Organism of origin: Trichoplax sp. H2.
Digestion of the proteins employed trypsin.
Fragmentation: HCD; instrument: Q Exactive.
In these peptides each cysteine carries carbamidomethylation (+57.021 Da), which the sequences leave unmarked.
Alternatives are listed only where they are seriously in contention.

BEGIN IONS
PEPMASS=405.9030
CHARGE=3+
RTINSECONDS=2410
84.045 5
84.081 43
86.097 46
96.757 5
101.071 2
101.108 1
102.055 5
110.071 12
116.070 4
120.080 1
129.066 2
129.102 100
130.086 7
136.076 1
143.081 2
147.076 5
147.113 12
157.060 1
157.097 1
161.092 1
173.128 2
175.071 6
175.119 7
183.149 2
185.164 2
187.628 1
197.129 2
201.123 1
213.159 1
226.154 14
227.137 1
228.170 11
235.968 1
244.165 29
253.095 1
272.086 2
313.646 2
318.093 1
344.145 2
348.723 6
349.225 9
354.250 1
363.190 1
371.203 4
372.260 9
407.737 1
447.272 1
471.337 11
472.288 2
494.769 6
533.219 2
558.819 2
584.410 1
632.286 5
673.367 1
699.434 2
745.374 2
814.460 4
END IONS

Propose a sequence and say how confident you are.
VKSSDDIVKPK
Conf.: secure

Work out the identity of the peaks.
y1-H2O at 129.102; immonium L/I at 86.097; immonium K-NH3 at 84.081; y2 at 244.165; y2-H2O at 226.154; y1 at 147.113; y4 at 471.337; b2 at 228.170; y3 at 372.260; y1-NH3 at 130.086; y9++ at 494.769; b6 at 632.286; y7 at 814.460; internal DDI at 344.145; y10++ at 558.819; b7 at 745.374; y6 at 699.434; y5 at 584.410; internal SDD at 318.093; y3-H2O at 354.250; y2-NH3 at 227.137; immonium K at 101.108; y7++ at 407.737

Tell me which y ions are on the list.
y1, y2, y3, y4, y5, y6, y7, y9 and y10.

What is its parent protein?
Ribosome production factor 2 homolog (TRIADDRAFT_56868, B3RWT3, Trichoplax adhaerens), residues 2 to 12.

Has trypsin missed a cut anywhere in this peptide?
Uncut after K2; total 1.

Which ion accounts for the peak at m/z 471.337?
Identity of m/z 471.337: y4 - the last 4 residues (VKPK), charge 1+.